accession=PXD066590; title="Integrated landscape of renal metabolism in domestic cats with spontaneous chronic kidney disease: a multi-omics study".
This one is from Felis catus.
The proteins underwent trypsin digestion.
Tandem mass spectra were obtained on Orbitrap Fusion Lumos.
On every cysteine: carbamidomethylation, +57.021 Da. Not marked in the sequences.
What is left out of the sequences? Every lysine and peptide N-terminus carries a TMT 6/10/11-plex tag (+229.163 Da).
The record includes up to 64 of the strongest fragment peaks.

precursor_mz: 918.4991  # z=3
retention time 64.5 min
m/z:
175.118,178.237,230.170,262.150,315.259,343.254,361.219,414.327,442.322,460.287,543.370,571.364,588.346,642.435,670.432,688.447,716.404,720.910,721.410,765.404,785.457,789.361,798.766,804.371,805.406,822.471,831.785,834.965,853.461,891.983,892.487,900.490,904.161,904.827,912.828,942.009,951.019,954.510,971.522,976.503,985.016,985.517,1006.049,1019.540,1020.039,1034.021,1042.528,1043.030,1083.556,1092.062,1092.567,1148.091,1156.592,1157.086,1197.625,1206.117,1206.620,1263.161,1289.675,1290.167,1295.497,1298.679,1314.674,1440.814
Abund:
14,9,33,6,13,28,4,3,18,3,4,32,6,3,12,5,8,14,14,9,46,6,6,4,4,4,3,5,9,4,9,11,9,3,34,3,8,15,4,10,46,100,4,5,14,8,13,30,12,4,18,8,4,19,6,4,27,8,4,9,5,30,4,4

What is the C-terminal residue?
Arginine [R].

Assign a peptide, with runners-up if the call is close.
LVEVN[Deamidated]GENVEKETHQQVVSR
Confidence in the match: 99%

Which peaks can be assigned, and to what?
- y1, 175.118
- y2, 262.150
- y3, 361.219
- y4, 460.287
- y5, 588.346
- y6, 716.404
- y7, 853.461
- y8, 954.510
- y9, 1083.556
- y10, 1440.814
- y10++, 720.910
- y12++, 834.965
- y13++, 891.983
- y15++, 985.016
- y16++, 1042.528
- y17++, 1092.062
- y18++, 1156.592
- y19++, 1206.117
- b1, 343.254
- b2, 442.322
- b3, 571.364
- b4, 670.432
- b5, 785.457
- b7, 971.522
- b12++, 900.490
- b13++, 951.019
- b14++, 1019.540
- y15-NH3++, 976.503
- y16-NH3++, 1034.021
- b13-H2O++, 942.009
- a1, 315.259
- a2, 414.327
- a3, 543.370
- a4, 642.435
- prec-NH3+++, 912.828
- tag ion, 230.170
- y10++ 13C, 721.410
- y15++ 13C, 985.517
- y16++ 13C, 1043.030

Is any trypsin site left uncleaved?
No cut occurred after K11, so the count is 1.

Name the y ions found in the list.
y1, y2, y3, y4, y5, y6, y7, y8, y9, y10, y12, y13, y15, y16, y17, y18 and y19.

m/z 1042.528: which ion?
It is y16++ at m/z 1042.528: the last 16 residues (NGENVEKETHQQVVSR), charge 2+.